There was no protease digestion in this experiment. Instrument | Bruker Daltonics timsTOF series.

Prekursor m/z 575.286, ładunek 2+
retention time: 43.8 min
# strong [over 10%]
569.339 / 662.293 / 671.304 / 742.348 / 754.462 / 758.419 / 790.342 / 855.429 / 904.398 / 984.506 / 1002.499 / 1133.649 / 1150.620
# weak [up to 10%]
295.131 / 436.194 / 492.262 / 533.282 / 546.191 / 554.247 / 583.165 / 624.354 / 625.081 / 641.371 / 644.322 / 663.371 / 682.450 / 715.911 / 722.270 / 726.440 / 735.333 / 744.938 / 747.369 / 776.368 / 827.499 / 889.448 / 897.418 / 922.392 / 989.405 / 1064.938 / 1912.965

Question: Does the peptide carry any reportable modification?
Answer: No modification to report.

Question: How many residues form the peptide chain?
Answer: It contains 9 residues.

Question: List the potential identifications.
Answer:
#1 FFIAGRYEF (99%)

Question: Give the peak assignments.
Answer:
y2	295.13
y5	671.30
y6	742.35
b7	855.43
b8	984.51
y8	1002.50